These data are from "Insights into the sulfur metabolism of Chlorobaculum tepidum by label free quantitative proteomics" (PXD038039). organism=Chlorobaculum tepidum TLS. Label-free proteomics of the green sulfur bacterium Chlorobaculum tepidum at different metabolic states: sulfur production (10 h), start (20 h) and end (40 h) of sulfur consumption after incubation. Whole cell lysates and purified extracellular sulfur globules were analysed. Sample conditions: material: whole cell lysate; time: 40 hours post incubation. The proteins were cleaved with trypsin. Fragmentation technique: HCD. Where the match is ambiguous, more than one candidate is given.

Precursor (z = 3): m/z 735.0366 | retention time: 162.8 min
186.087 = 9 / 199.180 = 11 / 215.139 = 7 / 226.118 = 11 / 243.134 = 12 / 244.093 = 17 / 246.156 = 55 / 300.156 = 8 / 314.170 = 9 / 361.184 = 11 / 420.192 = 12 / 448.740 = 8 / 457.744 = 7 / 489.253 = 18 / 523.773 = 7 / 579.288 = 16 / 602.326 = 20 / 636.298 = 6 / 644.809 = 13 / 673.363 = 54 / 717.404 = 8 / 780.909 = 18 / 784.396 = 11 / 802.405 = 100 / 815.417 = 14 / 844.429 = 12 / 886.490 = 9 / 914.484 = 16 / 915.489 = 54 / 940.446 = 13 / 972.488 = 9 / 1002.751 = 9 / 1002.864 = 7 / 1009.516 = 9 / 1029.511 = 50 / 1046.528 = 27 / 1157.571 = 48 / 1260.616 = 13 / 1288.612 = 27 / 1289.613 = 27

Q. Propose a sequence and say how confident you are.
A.
1. NAFRPQTVDQMIEALQDAR [0.99]

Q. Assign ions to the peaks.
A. {"b2": 186.087, "internal IE-CO": 215.139, "internal PQ": 226.118, "internal IE": 243.134, "internal DQ": 244.093, "y2": 246.156, "internal IEA": 314.170, "y3": 361.184, "b8-H2O++": 448.740, "b8++": 457.744, "b4": 489.253, "y9++": 523.773, "b10++": 579.288, "y5": 602.326, "b11-NH3++": 636.298, "b11++": 644.809, "y6": 673.363, "y7-H2O": 784.396, "y7": 802.405, "b7": 815.417, "a8": 886.490, "b8": 914.484, "y8": 915.489, "y17++": 1009.516, "b9": 1029.511, "y9": 1046.528, "b10": 1157.571, "a11": 1260.616, "b11": 1288.612, "y11": 1289.613}